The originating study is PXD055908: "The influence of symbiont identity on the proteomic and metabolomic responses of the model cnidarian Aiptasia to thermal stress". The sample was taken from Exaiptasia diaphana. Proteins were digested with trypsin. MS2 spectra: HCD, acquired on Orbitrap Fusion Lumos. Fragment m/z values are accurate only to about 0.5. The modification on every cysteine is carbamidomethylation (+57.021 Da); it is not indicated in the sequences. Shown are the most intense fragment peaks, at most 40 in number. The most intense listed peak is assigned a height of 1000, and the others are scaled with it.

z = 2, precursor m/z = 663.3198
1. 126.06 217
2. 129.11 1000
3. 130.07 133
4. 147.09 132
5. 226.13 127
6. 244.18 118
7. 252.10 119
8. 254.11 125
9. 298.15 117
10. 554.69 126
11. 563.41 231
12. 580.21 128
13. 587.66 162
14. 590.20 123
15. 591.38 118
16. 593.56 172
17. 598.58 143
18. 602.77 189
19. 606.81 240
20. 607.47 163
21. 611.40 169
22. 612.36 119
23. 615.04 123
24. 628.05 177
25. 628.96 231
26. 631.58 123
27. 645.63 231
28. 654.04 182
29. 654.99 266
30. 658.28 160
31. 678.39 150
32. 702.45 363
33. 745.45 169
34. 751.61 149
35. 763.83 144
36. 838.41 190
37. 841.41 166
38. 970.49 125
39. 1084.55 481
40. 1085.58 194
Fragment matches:
- 147.09: y1 +K
- 563.41: y5
- 678.39: y6 +D
- 841.41: y7 +Y
- 970.49: y8 +E
- 1084.55: y9 +N
- 606.81: y10++ +K
- 129.11: y1-H2O
- 244.18: y2-NH3
- 745.45: b6-H2O
- 1085.58: y9 M+1
Assignment: IKNEYDSSQNK
Estimated probability: 99%
Molecular formula: C55H88N16O22
Cleavages seen: 7 of 10
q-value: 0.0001
Measured neutral mass: 1324.625 Da